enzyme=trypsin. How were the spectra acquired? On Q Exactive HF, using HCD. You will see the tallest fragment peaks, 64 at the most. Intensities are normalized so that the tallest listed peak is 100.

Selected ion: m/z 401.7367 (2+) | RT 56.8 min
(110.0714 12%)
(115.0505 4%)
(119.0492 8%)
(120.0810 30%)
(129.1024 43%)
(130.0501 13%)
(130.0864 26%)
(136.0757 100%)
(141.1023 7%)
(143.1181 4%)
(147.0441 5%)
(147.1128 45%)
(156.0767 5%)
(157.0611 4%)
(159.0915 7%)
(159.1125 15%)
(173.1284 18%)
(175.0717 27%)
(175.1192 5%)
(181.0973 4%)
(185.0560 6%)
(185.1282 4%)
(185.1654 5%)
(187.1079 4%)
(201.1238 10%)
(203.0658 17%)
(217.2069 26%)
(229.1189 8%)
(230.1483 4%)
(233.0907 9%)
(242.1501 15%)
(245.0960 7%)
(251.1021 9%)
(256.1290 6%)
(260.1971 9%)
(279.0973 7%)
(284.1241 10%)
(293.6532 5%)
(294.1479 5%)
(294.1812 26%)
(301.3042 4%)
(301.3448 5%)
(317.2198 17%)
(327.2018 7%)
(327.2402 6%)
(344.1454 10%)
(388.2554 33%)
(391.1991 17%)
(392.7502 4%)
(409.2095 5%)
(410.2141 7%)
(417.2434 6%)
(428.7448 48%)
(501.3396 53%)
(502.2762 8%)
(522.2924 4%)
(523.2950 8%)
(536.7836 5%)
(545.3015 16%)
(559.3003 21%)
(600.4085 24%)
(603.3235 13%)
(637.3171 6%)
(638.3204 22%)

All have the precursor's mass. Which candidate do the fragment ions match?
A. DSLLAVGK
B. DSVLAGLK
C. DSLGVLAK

(B)

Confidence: 0.99
Peak labels:
y1	147.11
y2	260.20
y3	317.22
y4	388.26
y5	501.34
y6	600.41
b2	203.07
y1-H2O	129.10
y1-NH3	130.09
b2-H2O	185.06
b3-H2O	284.12
a2	175.07
internal LAG	242.15